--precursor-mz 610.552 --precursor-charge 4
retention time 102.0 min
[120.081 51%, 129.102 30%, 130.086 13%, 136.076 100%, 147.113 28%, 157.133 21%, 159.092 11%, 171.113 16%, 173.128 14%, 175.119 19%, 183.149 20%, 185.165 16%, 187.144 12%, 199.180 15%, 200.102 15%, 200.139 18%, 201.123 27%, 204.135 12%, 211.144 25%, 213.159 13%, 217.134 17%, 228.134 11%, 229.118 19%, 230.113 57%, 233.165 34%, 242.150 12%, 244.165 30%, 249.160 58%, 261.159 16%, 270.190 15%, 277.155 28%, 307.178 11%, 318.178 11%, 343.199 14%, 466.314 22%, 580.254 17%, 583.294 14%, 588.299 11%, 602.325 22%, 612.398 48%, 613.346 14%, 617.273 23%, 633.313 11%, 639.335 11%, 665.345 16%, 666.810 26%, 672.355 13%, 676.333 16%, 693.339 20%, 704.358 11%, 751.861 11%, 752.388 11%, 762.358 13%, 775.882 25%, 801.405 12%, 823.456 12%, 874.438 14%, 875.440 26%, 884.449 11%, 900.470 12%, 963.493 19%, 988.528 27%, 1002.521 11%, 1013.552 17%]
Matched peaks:
147.113: y1
204.135: y2
318.178: y3
617.273: y11++
666.810: y12++
751.861: y14++
580.254: b4
693.339: b5
129.102: y1-H2O
130.086: y1-NH3
665.345: a5
343.199: int VVGS
120.081: F immonium
136.076: Y immonium
Possible identities:
  FREM(+15.99)IPFAVVGSDHEYQVNGK: highly likely, 90%
PTMs: oxidation on M4; Chemical formula: C109H163N29O33S; Theoretical neutral mass: 2438.1689 Da; Explained intensity: 28%; Bond coverage: 8 of 20; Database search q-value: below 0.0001; Protein match: Septin-9 (SEPTIN9, Q9UHD8); Protein positions: 491-511; Organism: Homo sapiens; Neutral mass: 2438.179 Da; Stretches of unproven order: F1-M4, P6-F7, A8-V9, G11-V18

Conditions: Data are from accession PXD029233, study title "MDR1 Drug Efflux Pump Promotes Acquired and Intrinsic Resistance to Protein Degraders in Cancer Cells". Sample: Homo sapiens. Sample conditions: strain: SUM159; material: cancer cells; resistance: MZ1-resistant; extract: total proteome. The peptides come from proteins digested with trypsin. Acquired with HCD fragmentation.